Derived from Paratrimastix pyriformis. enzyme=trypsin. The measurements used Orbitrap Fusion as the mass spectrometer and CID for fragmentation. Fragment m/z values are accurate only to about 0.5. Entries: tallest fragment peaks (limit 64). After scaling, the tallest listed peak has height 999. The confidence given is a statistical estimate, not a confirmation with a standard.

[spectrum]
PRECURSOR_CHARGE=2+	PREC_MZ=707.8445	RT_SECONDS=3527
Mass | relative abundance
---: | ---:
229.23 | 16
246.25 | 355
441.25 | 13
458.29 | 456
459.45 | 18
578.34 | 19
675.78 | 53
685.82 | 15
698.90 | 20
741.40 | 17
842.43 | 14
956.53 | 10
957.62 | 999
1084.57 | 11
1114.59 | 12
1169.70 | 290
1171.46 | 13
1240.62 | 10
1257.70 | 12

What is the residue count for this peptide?
A total of 11 residues.

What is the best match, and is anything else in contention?
* [+229.1629]-AGGYYTDPDAR (prob. 99%)

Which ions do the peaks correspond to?
246.25,y2
458.29,y4
459.45,y4 13C
578.34,b4
698.90,prec-H2O^2
741.40,b5
842.43,b6
957.62,b7
1169.70,b9
1240.62,b10

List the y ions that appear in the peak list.
y2 and y4.

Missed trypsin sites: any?
No site was missed.

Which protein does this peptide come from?
Uncharacterized protein (PAPYR_8306, A0ABQ8UAZ4), residues 241 to 251.

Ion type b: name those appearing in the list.
b4, b5, b6, b7, b9 and b10.